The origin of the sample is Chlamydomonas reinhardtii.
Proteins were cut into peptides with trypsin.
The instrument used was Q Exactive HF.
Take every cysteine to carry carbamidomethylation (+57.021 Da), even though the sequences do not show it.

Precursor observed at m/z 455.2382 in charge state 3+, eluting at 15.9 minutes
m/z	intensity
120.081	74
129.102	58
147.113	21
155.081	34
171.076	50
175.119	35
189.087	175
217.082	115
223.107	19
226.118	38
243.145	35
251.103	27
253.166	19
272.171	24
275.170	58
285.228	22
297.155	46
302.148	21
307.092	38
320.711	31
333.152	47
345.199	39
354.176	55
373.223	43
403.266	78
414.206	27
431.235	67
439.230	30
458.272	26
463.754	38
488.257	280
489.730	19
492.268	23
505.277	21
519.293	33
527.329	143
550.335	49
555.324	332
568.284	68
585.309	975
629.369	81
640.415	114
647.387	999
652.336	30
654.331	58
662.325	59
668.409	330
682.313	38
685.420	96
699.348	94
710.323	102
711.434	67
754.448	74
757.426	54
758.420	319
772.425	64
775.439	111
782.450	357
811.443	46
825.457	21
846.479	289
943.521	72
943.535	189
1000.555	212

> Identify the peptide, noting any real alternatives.
SEFGPAQPFKGAK (99%)

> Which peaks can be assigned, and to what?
{"120.081": "Imm-F", "129.102": "y1-H2O+", "147.113": "y1+", "189.087": "a2+", "217.082": "b2+", "226.118": "GPA internal", "275.170": "y3+", "297.155": "PAQ internal", "302.148": "FGP internal", "354.176": "GPAQ internal", "373.223": "PFK internal", "403.266": "y4+", "463.754": "y9-NH3++", "492.268": "y10-NH3++", "550.335": "y5+", "647.387": "y6+", "758.420": "y7-NH3+", "775.439": "y7+", "846.479": "y8+", "943.535": "y9+", "1000.555": "y10+"}

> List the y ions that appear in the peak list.
y1, y3, y4, y5, y6, y7, y8, y9 and y10.

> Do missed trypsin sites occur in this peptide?
1, after K10.

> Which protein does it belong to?
Adenosylhomocysteinase (CHLRE_03g204250v5, A8IXE0), residues 43 to 55.